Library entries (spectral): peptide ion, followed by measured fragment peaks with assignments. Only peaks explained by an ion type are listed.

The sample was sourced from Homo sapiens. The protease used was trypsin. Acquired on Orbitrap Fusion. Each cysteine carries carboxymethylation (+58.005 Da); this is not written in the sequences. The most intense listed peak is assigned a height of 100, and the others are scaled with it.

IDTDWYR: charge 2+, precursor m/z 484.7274
136.076 15 Y immonium
158.093 15 y1-NH3
159.092 48 W immonium
175.121 57 y1
201.124 40 a2
229.120 23 b2
321.157 17 y2-NH3
338.184 17 y2
524.267 100 y3
639.291 20 y4
740.341 71 y5
837.361 19 y6-H2O
838.339 16 y6-NH3
855.377 52 y6
Confidence: very strong, 99%

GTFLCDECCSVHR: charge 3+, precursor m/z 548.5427
110.071 6 H immonium
120.081 100 F immonium
131.082 17 a2
141.067 5 b2-H2O
159.077 17 b2
175.119 25 y1
233.165 41 internal FL-CO
247.112 34 internal LC-CO
261.160 13 internal FL
275.107 11 internal LC
277.049 15 internal CD
288.135 28 b3-H2O
295.043 26 internal CC-CO
306.146 6 b3
312.178 30 y2
323.038 8 internal CC
406.094 10 internal CDE
410.660 7 y6(2+)
411.249 9 y3
466.175 13 y7-H2O(2+)
475.185 5 y7(2+)
498.282 18 y4
532.697 15 y8(2+)
604.198 8 y9-H2O(2+)
613.204 52 y9(2+)
659.296 32 y5
669.747 22 y10(2+)
820.314 39 y6
949.358 23 y7
1064.393 22 y8
1225.399 22 y9
Confidence: very strong, 99%

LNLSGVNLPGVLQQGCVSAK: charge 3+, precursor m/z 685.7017
129.102 48 y1-H2O
130.086 20 y1-NH3
147.113 49 y1
155.082 53 internal PG
211.107 26 b2-NH3
228.134 70 b2
242.150 33 internal LQ
305.182 59 y3
341.221 31 b3
366.673 36 y7-H2O(2+)
495.295 36 internal PGVLQ
622.291 100 y6
622.826 69 y12(2+)
681.366 44 b7-NH3
698.383 41 b7
733.323 44 y7-NH3
750.350 63 y7
861.378 64 y8-NH3
878.406 40 y8
991.492 75 y9
1244.634 59 y12
Confidence: very strong, 99%

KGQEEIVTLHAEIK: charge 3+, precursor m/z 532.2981
110.071 48 H immonium
129.102 100 y1-H2O
130.086 28 y1-NH3
147.113 52 y1
186.125 13 b2
260.198 29 y2
299.172 19 y5(2+)
338.146 14 internal HAE
443.234 18 b8(2+)
460.276 24 y4
555.242 18 b5-NH3
568.318 19 b10(2+)
572.269 57 b5
597.340 56 y5
603.834 24 b11(2+)
668.347 43 b12(2+)
685.355 70 b6
811.474 52 y7
885.473 29 b8
910.538 30 y8
Confidence: very strong, 99%